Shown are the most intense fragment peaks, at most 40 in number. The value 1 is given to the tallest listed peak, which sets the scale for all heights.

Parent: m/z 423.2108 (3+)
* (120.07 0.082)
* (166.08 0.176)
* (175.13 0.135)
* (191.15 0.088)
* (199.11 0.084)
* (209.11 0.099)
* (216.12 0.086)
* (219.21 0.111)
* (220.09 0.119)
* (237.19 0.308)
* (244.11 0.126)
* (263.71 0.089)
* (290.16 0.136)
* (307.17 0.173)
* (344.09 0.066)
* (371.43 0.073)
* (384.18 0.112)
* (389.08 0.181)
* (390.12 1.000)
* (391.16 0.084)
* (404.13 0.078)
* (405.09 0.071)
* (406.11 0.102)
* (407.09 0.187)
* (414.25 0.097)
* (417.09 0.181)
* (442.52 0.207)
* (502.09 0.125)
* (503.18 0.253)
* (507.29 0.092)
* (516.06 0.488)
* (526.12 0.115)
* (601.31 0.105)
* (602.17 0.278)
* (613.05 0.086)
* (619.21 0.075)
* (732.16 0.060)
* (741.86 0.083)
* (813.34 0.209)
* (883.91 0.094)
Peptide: VHFAAESHVDR
Probability: 0.99
Modifications: none
Theoretical neutral mass: 1266.6105 Da
Error: +0.0 ppm
Explained intensity: 56%
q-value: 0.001
Observed mass: 1266.611 Da
Order not shown by the fragments: A5-E6, S7-H8
Labelled peaks: 390.12 -> y10+++, 516.06 -> y9++, 237.19 -> b2, 813.34 -> y7, 442.52 -> y8++, 407.09 -> y7++, 389.08 -> y3, 307.17 -> y5++, 290.16 -> y2, 175.13 -> y1, 526.12 -> y4 or b5, 384.18 -> b3, 209.11 -> a2, 263.71 -> b5++ or y4++, 120.07 -> immonium F

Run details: The sample was digested using trypsin. The measurements used Orbitrap Fusion Lumos as the mass spectrometer and HCD for fragmentation. Fragment m/z values are accurate only to about 0.5.